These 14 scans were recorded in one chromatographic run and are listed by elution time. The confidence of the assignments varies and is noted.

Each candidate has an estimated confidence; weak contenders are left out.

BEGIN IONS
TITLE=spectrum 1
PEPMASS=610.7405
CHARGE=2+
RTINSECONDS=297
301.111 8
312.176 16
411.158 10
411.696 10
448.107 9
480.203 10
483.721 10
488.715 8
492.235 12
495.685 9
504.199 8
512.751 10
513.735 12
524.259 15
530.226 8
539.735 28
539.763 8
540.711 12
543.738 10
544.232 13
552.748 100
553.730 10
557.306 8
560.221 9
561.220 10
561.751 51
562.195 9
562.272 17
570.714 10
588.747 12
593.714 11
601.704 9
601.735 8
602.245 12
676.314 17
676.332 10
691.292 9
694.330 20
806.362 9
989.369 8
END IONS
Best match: unassigned
Precursor neutral mass: 1219.466 Da

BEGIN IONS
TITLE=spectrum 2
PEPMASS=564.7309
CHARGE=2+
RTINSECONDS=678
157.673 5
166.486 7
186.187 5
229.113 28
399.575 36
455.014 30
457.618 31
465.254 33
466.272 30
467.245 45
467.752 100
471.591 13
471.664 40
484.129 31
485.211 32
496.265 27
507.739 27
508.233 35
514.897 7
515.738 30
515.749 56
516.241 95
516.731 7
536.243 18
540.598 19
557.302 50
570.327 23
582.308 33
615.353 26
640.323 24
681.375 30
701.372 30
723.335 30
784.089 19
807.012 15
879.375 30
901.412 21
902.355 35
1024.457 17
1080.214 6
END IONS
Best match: unidentified
Precursor neutral mass: 1127.447 Da

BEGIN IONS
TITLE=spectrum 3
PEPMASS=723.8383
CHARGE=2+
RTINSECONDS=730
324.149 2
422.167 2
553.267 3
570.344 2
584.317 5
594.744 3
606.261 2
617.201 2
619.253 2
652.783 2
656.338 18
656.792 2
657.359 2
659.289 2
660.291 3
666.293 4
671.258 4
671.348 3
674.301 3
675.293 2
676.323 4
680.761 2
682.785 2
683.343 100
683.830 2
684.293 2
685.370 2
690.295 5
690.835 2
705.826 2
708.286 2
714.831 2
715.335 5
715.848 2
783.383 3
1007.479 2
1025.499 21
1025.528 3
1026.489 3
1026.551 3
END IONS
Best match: unassigned
Precursor neutral mass: 1445.662 Da

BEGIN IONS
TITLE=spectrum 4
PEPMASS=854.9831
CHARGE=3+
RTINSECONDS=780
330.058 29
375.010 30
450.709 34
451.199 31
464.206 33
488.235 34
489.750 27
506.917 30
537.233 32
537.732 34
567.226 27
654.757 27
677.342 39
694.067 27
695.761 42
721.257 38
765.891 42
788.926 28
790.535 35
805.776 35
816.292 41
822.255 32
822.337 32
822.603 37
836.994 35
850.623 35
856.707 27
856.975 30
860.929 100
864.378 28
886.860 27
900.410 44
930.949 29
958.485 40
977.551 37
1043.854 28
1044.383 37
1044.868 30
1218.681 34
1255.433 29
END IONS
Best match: no peptide assigned
Precursor neutral mass: 2561.927 Da

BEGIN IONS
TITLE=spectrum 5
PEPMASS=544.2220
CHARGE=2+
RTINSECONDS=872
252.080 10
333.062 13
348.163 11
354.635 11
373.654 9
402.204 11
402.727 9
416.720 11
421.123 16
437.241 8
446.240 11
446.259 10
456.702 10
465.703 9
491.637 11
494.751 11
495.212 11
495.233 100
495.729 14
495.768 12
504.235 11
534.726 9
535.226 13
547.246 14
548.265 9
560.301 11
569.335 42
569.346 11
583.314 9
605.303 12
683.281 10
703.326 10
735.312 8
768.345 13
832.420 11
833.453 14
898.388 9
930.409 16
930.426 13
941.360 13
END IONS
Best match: unknown
Precursor neutral mass: 1086.429 Da

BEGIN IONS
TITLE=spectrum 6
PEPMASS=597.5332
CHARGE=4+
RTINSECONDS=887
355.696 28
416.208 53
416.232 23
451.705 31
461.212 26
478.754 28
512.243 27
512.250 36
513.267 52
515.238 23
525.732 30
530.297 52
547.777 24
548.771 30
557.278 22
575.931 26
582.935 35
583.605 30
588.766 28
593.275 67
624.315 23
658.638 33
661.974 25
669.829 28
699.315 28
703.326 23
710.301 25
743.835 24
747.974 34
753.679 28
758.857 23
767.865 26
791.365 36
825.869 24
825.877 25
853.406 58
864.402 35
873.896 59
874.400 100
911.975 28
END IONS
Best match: no peptide assigned
Precursor neutral mass: 2386.104 Da

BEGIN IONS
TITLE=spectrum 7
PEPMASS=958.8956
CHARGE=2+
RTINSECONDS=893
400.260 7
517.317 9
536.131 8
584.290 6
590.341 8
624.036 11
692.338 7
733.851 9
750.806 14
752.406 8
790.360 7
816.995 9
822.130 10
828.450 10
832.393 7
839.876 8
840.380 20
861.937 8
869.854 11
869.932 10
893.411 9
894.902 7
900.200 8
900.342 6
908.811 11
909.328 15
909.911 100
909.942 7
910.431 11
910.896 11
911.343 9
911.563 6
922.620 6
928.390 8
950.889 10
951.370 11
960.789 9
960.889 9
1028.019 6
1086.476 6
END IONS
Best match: no peptide assigned
Precursor neutral mass: 1915.777 Da

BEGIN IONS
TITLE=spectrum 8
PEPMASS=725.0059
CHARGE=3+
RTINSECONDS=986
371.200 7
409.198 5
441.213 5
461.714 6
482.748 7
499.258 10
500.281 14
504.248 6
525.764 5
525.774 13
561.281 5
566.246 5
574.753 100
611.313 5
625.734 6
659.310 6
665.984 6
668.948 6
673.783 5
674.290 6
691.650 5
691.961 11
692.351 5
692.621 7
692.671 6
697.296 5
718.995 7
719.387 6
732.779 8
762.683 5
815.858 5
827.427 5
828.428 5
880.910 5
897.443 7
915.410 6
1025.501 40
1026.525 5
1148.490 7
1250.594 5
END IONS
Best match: no confident match
Precursor neutral mass: 2171.996 Da

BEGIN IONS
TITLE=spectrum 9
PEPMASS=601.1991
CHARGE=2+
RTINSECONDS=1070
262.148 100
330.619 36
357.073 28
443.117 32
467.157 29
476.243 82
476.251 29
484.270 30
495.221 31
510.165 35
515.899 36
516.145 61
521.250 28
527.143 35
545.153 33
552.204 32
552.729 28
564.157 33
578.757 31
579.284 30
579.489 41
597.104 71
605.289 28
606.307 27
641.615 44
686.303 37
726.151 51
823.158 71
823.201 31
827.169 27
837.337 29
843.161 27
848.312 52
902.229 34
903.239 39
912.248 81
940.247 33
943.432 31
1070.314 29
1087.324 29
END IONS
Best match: unknown
Precursor neutral mass: 1200.384 Da

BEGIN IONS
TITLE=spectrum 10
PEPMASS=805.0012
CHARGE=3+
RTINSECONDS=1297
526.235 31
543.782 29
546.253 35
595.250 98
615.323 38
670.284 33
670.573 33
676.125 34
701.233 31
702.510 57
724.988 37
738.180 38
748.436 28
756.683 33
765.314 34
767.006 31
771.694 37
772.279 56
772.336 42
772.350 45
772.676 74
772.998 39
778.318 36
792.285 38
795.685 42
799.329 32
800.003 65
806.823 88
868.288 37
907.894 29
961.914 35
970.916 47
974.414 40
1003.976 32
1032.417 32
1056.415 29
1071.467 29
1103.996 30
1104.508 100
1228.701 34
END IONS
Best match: no peptide assigned
Precursor neutral mass: 2411.982 Da

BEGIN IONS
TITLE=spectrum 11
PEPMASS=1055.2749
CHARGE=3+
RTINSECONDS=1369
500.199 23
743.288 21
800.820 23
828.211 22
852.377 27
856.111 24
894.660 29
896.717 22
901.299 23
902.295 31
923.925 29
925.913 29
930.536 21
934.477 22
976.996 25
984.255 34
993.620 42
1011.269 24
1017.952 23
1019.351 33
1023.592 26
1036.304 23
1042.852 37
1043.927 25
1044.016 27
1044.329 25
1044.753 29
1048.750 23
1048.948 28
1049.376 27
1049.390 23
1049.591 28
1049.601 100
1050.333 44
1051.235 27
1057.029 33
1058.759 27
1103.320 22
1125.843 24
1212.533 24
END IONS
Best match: no reliable match
Precursor neutral mass: 3162.803 Da

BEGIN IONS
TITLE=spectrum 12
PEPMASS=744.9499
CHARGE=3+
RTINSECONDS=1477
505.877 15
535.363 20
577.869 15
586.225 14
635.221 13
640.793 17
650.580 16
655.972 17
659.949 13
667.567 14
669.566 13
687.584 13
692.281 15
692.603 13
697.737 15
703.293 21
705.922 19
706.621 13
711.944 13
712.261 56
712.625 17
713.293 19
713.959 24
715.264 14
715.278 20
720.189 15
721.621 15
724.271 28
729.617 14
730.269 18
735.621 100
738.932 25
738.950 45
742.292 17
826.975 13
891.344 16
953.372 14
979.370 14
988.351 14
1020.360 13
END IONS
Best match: no reliable match
Precursor neutral mass: 2231.828 Da

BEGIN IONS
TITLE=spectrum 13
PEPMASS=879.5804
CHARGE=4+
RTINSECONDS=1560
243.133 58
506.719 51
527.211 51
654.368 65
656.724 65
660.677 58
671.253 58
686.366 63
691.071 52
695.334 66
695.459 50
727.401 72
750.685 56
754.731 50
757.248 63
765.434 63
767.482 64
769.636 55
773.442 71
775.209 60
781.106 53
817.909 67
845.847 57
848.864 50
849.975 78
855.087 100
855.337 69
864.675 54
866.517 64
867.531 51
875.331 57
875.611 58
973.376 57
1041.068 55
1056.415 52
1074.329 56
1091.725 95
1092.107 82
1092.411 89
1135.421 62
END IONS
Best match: unidentified
Precursor neutral mass: 3514.292 Da

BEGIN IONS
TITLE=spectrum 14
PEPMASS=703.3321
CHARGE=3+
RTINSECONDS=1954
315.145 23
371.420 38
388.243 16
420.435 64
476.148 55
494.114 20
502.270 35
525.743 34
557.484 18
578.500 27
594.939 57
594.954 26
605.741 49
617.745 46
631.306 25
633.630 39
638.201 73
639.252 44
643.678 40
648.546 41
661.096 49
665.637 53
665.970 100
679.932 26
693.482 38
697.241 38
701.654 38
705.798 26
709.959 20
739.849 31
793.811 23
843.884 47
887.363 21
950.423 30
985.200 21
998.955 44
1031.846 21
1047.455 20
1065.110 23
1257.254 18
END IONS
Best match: not identified
Precursor neutral mass: 2106.974 Da

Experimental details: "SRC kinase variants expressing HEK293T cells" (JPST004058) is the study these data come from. The sample was taken from Homo sapiens. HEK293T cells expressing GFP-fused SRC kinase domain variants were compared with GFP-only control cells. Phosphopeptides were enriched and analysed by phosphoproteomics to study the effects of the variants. Experimental condition: strain: HEK293T; material: cell lysate; extract: TiO2 phosphopeptide enrichment. Digested with trypsin.